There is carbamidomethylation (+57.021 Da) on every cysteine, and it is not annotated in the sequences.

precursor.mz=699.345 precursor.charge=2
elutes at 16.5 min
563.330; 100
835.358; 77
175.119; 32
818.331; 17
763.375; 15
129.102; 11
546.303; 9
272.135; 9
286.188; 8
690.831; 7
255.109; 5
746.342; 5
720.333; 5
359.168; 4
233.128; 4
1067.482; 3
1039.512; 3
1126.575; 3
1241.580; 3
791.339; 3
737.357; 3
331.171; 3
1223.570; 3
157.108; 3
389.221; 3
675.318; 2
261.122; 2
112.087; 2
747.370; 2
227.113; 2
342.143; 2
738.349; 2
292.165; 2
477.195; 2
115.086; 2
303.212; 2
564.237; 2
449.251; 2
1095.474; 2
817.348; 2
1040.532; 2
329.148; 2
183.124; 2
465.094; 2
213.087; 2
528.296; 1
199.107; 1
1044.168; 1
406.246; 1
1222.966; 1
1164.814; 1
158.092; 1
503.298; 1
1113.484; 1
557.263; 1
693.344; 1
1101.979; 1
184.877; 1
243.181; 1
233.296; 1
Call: RDSPTYDPYKR
P(correct): 99%
Mods: none
Formula: C61H92N18O20
Measured neutral mass: 1396.675 Da
Order not shown by the fragments: P4-T5, P8-Y9
Peak identities:
563.330; 100 = y4
835.358; 77 = b7
175.119; 32 = y1
818.331; 17 = b7-NH3
763.375; 15 = ?
129.102; 11 = ?
546.303; 9 = y4-NH3
272.135; 9 = b2
286.188; 8 = y2-NH3
690.831; 7 = precursor-NH3^2
255.109; 5 = b2-NH3
746.342; 5 = ?
720.333; 5 = b6
359.168; 4 = b3
233.128; 4 = PY-CO internal
1067.482; 3 = a9
1039.512; 3 = y8
1126.575; 3 = ?
1241.580; 3 = y10
791.339; 3 = ?
737.357; 3 = ?
331.171; 3 = a3
1223.570; 3 = b10
157.108; 3 = y1-H2O
389.221; 3 = PYK internal
675.318; 2 = ?
261.122; 2 = PY internal
112.087; 2 = imm R-NH3
747.370; 2 = ?
227.113; 2 = ?
342.143; 2 = b3-NH3
738.349; 2 = ?
292.165; 2 = YK internal
477.195; 2 = PTYD internal
115.086; 2 = ?
303.212; 2 = y2
564.237; 2 = ?
449.251; 2 = y3-NH3
1095.474; 2 = b9
817.348; 2 = b7-H2O
1040.532; 2 = ?
329.148; 2 = ?
183.124; 2 = ?
465.094; 2 = ?
213.087; 2 = DP internal
528.296; 1 = ?
199.107; 1 = PT internal
1044.168; 1 = ?
406.246; 1 = ?
1222.966; 1 = ?
1164.814; 1 = ?
158.092; 1 = y1-NH3
503.298; 1 = ?
1113.484; 1 = ?
557.263; 1 = b5
693.344; 1 = ?
1101.979; 1 = ?
184.877; 1 = ?
243.181; 1 = ?
233.296; 1 = ?

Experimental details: Sample conditions: run type: standard. Fragment ions were generated by HCD. Source: synthetic peptides.